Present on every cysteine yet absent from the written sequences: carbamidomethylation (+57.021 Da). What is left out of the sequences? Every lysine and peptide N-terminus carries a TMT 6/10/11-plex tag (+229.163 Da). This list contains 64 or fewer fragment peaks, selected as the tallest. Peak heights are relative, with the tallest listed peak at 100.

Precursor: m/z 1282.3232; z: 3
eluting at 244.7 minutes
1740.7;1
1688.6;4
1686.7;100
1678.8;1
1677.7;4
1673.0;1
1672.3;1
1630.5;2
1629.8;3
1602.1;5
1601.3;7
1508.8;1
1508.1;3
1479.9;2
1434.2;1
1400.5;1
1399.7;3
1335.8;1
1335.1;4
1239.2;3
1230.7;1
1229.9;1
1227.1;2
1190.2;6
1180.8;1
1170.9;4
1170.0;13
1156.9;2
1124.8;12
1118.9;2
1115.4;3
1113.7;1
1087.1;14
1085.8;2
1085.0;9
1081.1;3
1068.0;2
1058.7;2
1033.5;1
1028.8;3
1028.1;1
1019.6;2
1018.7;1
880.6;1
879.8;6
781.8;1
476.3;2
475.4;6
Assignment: HPQELLASGDFHPVPSIIGINTDECGWGIPVFL 85%
Mods: only the fixed ones; Chemical formula: C174[13C]4H267N42[15N]O50S; Calculated monoisotopic mass: 3843.9497 Da; Error: -0.5 ppm; Explained intensity: 21%; Cleavages seen: 9 of 32; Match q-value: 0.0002
Matched peaks: 475.4 y4 | 1677.7 y15 | 879.8 b14²⁺ | 1085.0 b18²⁺ | 1170.0 b20²⁺ | 1227.1 b21²⁺ | 1335.1 b23²⁺ | 1399.7 b24²⁺ | 1508.1 b26²⁺ | 1156.9 b30³⁺ | 476.3 y4 iso1 | 1678.8 y15 iso1

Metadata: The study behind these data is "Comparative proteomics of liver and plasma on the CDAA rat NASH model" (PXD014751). The sample is from Rattus norvegicus. Experimental condition: strain: Han Wistar (RjHan:WI); time: 12 weeks on diet; diet: CDAA and CSAA animals mixed in one TMT plex. enzyme=trypsin. Instrument = Orbitrap Fusion Lumos; fragmentation = CID. The fragment scans are low resolution (about ±0.5 m/z).